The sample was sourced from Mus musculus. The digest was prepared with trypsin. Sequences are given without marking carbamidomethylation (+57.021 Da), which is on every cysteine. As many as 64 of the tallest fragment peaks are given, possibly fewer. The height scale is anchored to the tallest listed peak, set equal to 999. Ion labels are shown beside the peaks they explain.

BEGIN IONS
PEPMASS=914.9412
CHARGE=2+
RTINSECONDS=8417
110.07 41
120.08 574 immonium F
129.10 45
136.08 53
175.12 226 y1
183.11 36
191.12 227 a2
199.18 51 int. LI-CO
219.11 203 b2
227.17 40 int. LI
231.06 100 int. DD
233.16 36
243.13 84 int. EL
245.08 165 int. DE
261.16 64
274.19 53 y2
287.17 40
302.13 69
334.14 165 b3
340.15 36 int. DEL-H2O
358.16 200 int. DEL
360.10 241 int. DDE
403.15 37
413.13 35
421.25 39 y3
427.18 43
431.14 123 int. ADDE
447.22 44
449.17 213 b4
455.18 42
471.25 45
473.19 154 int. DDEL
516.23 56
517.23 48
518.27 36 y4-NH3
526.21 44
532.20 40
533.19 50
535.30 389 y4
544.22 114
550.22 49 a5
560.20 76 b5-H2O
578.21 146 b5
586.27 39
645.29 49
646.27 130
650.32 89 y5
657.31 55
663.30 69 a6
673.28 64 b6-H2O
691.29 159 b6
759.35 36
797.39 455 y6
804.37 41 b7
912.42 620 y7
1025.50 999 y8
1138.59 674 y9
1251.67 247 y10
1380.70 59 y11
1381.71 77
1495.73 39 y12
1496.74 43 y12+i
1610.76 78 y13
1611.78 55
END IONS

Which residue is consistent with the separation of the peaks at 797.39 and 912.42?
gap=115.03; residue=aspartate (D); residue mass=115.03

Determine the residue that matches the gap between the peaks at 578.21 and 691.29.
Gap of 113.08 observed, consistent with residue mass 113.08 for leucine or isoleucine (L/I).

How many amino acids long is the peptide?
15 residues.

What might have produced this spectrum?
FADDELIIDFDNFVR (confidence 99%)

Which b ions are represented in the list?
b2, b3, b4, b5, b6 and b7.

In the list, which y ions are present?
y1, y2, y3, y4, y5, y6, y7, y8, y9, y10, y11, y12 and y13.

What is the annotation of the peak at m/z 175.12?
The peak at m/z 175.12 is y1: the last residue (R), charge 1+.